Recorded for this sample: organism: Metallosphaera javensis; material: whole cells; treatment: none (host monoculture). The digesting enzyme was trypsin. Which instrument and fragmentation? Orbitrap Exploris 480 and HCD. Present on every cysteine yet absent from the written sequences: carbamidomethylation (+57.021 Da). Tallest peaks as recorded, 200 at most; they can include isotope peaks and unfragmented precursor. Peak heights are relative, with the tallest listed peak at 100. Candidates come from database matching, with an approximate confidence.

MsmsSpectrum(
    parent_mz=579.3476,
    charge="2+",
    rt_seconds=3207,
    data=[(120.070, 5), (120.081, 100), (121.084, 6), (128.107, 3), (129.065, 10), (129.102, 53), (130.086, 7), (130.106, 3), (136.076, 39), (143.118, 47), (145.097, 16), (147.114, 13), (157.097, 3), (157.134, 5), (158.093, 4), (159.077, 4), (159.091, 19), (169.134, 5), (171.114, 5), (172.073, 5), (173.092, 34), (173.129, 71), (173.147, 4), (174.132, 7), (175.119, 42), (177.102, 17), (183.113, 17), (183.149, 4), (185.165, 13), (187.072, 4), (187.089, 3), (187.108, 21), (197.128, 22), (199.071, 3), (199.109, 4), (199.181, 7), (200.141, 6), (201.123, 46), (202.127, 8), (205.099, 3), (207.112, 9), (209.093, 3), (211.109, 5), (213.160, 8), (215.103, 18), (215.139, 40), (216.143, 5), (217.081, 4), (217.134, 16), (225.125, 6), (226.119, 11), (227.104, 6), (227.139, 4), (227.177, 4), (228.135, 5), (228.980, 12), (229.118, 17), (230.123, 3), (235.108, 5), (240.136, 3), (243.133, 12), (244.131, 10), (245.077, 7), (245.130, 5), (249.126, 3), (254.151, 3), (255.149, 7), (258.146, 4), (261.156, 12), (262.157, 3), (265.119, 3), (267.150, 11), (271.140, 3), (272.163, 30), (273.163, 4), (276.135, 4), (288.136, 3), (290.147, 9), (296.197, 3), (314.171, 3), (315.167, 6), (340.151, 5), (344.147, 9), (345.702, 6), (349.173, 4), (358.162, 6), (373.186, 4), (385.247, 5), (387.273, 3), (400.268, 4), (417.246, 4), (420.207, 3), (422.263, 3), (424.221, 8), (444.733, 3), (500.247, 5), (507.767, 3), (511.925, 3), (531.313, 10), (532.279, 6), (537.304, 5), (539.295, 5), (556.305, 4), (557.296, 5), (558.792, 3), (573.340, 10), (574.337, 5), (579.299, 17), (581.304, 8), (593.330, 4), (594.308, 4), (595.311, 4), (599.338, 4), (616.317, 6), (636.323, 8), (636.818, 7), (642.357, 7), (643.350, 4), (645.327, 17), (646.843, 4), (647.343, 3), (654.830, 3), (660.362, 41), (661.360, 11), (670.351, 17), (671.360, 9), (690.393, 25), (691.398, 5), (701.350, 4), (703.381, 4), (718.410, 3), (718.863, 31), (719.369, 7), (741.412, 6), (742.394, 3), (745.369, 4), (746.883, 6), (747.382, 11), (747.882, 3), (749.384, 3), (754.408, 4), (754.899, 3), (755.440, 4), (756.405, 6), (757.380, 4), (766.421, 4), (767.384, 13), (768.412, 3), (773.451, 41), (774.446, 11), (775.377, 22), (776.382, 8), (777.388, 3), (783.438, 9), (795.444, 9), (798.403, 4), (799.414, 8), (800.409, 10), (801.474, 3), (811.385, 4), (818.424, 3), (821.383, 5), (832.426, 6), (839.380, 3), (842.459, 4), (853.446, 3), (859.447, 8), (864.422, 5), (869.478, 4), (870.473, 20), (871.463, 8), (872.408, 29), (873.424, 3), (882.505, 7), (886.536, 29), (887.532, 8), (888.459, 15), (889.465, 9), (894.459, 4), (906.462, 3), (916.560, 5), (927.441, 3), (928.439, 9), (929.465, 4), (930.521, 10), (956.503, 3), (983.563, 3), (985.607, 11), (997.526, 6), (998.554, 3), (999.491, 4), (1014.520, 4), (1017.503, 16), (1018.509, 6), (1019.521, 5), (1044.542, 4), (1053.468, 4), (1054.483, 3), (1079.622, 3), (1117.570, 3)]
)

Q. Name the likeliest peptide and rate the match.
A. {"TAVILSGELVR": 0.99}

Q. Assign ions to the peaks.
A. y1 at 175.119, y7 at 773.451, y6 at 660.362, b2 at 173.092, b3 at 272.163, y8 at 886.536, a2 at 145.097, y9 at 985.607, y6 isotope at 661.360, y5 at 573.340, y8 isotope at 887.532, y6-H2O at 642.357, b4 at 385.247, y5-NH3 at 556.305, y7-H2O at 755.440, y1-NH3 at 158.093, y6-NH3 at 643.350, b3-H2O at 254.151, b10 at 983.563, y3 at 387.273

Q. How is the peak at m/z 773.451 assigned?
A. m/z 773.451 is y7: the last 7 residues (LSGELVR), charge 1+.